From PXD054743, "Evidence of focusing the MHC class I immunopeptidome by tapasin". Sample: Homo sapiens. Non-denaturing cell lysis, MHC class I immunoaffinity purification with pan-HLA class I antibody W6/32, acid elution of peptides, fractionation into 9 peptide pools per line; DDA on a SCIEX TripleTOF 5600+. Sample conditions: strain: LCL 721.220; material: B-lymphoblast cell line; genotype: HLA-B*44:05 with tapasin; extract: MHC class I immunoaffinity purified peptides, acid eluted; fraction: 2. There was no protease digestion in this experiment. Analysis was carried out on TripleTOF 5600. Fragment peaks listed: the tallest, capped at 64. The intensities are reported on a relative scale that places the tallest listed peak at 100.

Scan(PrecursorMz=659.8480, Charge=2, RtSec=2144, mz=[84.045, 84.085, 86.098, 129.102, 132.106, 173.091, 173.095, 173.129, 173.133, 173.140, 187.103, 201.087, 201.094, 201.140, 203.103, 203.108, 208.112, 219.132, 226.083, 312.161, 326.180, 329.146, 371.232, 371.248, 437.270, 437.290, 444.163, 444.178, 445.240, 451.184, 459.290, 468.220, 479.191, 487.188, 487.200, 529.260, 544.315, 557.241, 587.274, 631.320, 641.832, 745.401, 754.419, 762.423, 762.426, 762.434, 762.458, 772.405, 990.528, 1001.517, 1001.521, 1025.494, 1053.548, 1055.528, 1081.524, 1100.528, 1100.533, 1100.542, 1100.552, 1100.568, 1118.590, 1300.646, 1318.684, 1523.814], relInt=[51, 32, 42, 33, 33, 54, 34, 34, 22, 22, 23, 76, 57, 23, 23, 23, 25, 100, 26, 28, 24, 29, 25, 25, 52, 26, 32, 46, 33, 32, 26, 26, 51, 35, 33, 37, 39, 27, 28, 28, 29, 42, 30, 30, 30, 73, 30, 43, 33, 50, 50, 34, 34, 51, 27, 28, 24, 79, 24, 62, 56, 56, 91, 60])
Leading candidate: AEQDLTTKNVSI
Confidence in the match: 90%
Mods: none | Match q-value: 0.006 | Protein match: Proteasome subunit alpha type-1 (PSMA1, P25786) | Position in protein: 201-212 | Neutral mass: 1317.681 Da
Peak labels:
m/z 219.132: y2
m/z 762.434: y7
m/z 990.528: y9
m/z 1118.590: y10
m/z 201.087: b2
m/z 329.146: b3
m/z 444.178: b4
m/z 1100.552: b10
m/z 745.401: y7-NH3
m/z 173.091: a2
m/z 1318.684: parent
m/z 445.240: int TTKN
m/z 84.045: Imm-E-H2O
m/z 86.098: Imm-L/I